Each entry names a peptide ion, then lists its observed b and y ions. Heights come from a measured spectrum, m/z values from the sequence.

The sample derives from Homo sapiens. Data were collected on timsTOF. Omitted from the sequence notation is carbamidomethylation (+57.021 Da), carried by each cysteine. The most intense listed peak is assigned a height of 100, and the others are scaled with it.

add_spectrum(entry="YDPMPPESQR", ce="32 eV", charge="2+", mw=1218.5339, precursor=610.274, ions=[(279.098, 20, "b2"), (303.178, 20, "y2"), (376.150, 36, "b3"), (390.210, 21, "y3"), (507.191, 21, "b4"), (519.252, 16, "y4"), (604.244, 23, "b5"), (616.305, 32, "y5"), (713.358, 100, "y6"), (844.398, 13, "y7"), (941.451, 23, "y8"), (1056.478, 16, "y9")])

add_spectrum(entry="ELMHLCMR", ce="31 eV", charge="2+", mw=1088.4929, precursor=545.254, ions=[(243.134, 21, "b2"), (306.159, 15, "y2"), (466.190, 35, "y3"), (511.233, 27, "b4"), (579.274, 12, "y4"), (624.317, 31, "b5"), (716.333, 100, "y5"), (847.374, 32, "y6"), (915.389, 10, "b7"), (960.458, 18, "y7")])

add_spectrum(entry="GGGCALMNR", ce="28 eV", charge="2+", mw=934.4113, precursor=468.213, ions=[(289.162, 70, "y2"), (420.202, 100, "y3"), (516.224, 26, "b6"), (533.286, 23, "y4"), (604.324, 37, "y5"), (761.307, 42, "b8"), (764.354, 18, "y6"), (821.376, 31, "y7")])

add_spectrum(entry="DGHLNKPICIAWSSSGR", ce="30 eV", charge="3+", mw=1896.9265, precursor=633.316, ions=[(310.115, 92, "b3"), (381.698, 72, "b7 2+"), (406.204, 38, "y4"), (423.199, 59, "b4"), (432.222, 83, "y8 2+"), (438.240, 86, "b8 2+"), (493.237, 96, "y5"), (512.237, 62, "y9 2+"), (518.256, 85, "b9 2+"), (537.242, 64, "b5"), (574.798, 96, "b10 2+"), (610.316, 85, "b11 2+"), (617.306, 63, "y11 2+"), (665.337, 23, "b6"), (679.316, 100, "y6"), (703.356, 40, "b12 2+"), (738.375, 64, "y13 2+"), (746.872, 55, "b13 2+"), (750.353, 40, "y7"), (790.388, 34, "b14 2+"), (794.917, 20, "y14 2+"), (863.437, 52, "y8"), (863.446, 32, "y15 2+"), (875.473, 29, "b8"), (1023.468, 57, "y9"), (1035.504, 89, "b9"), (1136.552, 27, "y10"), (1219.625, 28, "b11"), (1233.604, 38, "y11")])

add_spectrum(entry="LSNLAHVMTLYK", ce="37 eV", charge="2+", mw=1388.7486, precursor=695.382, ions=[(310.176, 100, "y2"), (315.166, 87, "b3"), (423.260, 81, "y3"), (428.250, 91, "b4"), (499.287, 86, "b5"), (524.308, 87, "y4"), (636.346, 36, "b6"), (655.348, 50, "y5"), (735.415, 28, "b7"), (754.417, 84, "y6"), (866.455, 59, "b8"), (891.476, 82, "y7"), (962.513, 32, "y8"), (967.503, 71, "b9"), (1080.587, 39, "b10"), (1189.640, 33, "y10"), (1243.650, 26, "b11"), (1276.672, 79, "y11")])

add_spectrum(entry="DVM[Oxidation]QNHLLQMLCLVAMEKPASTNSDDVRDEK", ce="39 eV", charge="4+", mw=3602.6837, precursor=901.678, ions=[(276.155, 45, "y2"), (548.266, 59, "b9 2+"), (613.786, 100, "b10 2+"), (646.352, 65, "y5"), (670.328, 54, "b11 2+"), (750.344, 49, "b12 2+"), (761.379, 35, "y6"), (806.886, 35, "b13 2+"), (845.898, 44, "y15 2+"), (891.939, 41, "b15 2+"), (911.418, 52, "y16 2+"), (946.936, 61, "y17 2+"), (963.438, 24, "y8"), (967.467, 57, "b8"), (996.471, 24, "y18 2+"), (1053.013, 27, "y19 2+"), (1077.481, 26, "y9"), (1133.028, 60, "y20 2+"), (1433.650, 37, "y13")])

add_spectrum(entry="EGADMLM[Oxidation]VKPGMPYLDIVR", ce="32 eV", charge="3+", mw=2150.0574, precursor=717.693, ions=[(373.135, 57, "b4"), (438.253, 100, "y7 2+"), (580.810, 53, "y10 2+"), (638.790, 43, "b12 2+"), (644.858, 34, "y11 2+"), (694.392, 59, "y12 2+"), (767.910, 76, "y13 2+"), (778.446, 40, "y6"), (824.452, 54, "y14 2+"), (875.499, 23, "y7"), (947.485, 31, "y16 2+"), (983.004, 58, "y17 2+"), (1011.515, 28, "y18 2+"), (1063.560, 23, "y9"), (1160.613, 30, "y10")])

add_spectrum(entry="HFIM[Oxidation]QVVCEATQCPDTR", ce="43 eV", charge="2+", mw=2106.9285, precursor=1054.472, ions=[(648.277, 22, "y5"), (673.313, 65, "b5"), (776.336, 59, "y6"), (871.449, 78, "b7"), (877.383, 80, "y7"), (948.420, 79, "y8"), (1077.463, 100, "y9"), (1237.494, 91, "y10"), (1336.562, 40, "y11")])

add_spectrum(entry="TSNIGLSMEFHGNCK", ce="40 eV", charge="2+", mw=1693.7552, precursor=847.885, ions=[(303.130, 34, "b3"), (307.143, 42, "y2"), (416.214, 69, "b4"), (421.186, 24, "y3"), (473.235, 64, "b5"), (586.320, 63, "b6"), (615.267, 70, "y5"), (673.352, 47, "b7"), (762.335, 64, "y6"), (891.378, 68, "y7"), (1022.418, 50, "y8"), (1080.503, 52, "b10"), (1109.450, 100, "y9"), (1222.534, 34, "y10"), (1279.556, 28, "y11")])